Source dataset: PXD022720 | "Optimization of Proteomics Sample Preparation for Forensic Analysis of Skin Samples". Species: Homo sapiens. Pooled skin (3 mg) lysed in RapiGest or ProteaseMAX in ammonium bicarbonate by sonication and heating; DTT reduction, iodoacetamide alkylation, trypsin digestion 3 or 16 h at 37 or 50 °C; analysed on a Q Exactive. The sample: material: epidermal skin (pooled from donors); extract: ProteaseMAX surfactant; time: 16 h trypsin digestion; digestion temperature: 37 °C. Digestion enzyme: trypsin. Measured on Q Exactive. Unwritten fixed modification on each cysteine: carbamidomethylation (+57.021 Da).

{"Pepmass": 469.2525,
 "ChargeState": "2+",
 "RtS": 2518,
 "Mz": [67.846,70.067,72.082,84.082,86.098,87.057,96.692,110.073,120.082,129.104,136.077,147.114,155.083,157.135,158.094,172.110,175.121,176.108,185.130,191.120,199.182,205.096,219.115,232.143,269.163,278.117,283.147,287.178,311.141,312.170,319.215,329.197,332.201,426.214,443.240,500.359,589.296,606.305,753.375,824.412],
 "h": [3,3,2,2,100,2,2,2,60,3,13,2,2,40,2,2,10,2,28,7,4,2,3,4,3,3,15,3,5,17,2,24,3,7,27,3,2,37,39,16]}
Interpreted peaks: 175.121 y1+ +R, 232.143 y2+ +G, 329.197 y3+ +P, 443.240 y4+ +N, 606.305 y5+ +Y, 753.375 y6+ +F, 824.412 y7+ +A, 185.130 b2+ +LA, 332.201 b3+ +F, 158.094 y1-NH3+, 312.170 y3-NH3+, 426.214 y4-NH3+, 157.135 a2+, 155.083 internal PG, 191.120 internal AF-CO, 219.115 internal AF, 278.117 internal YN, 283.147 internal FY-CO, 311.141 internal FY, 70.067 P immonium, 86.098 L/I immonium, 87.057 N immonium, 120.082 F immonium, 136.077 Y immonium
Call: LAFYNPGR (99%)
Chemical formula: C44H64N12O11
Calculated monoisotopic mass: 936.4818 Da
Precursor error: +9.3 ppm
Matched intensity: 92%
Backbone bonds with an ion: 7 of 7
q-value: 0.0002
Protein: Serpin A12 (SERPINA12, Q8IW75)
Protein positions: 63-70
Neutral mass: 936.490 Da